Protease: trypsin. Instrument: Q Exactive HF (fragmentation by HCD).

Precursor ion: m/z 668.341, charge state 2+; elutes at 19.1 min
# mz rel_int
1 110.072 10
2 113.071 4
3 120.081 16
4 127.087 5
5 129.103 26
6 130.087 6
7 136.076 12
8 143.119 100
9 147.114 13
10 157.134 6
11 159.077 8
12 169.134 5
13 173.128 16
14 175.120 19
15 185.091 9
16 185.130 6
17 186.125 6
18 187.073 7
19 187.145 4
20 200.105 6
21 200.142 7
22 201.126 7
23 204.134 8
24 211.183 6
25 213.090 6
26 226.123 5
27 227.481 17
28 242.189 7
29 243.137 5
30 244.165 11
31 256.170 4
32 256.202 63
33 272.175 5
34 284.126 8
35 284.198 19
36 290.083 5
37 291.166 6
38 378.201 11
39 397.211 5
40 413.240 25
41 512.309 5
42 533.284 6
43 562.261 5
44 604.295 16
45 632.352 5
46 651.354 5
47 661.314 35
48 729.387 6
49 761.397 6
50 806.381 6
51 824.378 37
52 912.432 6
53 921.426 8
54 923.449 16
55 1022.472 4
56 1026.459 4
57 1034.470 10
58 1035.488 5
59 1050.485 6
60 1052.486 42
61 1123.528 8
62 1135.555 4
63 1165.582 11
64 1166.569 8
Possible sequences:
- [Carbamidomethyl]-IIEVYGPESSGK | 0.80
Fragment ions:
129.103: y1-H2O
130.087: y1-NH3
136.076: imm(Y)
143.119: a1
147.114: y1
186.125: y2-H2O
204.134: y2
243.137: internal-IE
256.202: a2
284.126: internal-GPE
284.198: b2
291.166: y3
378.201: y4
413.240: b3
512.309: b4
604.295: y6
661.314: y7
806.381: y8-H2O
824.378: y8
923.449: y9
1034.470: y10-H2O
1052.486: y10
1165.582: y11